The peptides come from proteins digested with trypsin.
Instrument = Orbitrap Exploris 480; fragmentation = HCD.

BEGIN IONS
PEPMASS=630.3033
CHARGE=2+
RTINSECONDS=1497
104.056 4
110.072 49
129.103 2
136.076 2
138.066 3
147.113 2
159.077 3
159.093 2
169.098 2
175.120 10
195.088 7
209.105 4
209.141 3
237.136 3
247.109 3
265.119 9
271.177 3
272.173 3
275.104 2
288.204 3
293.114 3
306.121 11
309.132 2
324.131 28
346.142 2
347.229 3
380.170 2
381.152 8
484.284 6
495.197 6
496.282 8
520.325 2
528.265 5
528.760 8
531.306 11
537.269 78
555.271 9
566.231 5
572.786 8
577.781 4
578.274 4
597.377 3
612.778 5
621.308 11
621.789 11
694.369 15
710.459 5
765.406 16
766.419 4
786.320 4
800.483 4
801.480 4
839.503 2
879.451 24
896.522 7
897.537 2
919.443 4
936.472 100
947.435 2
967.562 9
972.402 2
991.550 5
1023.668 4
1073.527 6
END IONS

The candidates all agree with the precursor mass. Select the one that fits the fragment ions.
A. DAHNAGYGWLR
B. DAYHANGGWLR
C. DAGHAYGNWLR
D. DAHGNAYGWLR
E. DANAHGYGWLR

Option D, DAHGNAYGWLR. Matching the b and y ions to the spectrum gives 12 for A, 8 for B, 9 for C, 16 for D and 10 for E.

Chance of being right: 0.99
Fragment matches:
y8 936.47
y9++ 537.27
imm H 110.07
b3 324.13
y7 879.45
y6 765.41
y5 694.37
precursor-NH3++ 621.79
b3-H2O 306.12
y4 531.31
y1 175.12
y9-NH3++ 528.76
b4 381.15
y10++ 572.79
internal HG 195.09
b5 495.20
y9 1073.53
b6 566.23
y8-NH3 919.44
internal AH 209.11
b8 786.32
a2 159.08
y2 288.20
y2-NH3 271.18
imm Y 136.08
internal AHGN 380.17
internal HGN 309.13
imm W 159.09
b6-NH3++ 275.10
b9 972.40
Likely co-fragmented peptide: EYAGEILHSLK (2+, m/z 630.34): y1 147.11, b2 293.11, y3 347.23, y5 597.38, y6 710.46, y7 839.50, y8 896.52, y9 967.56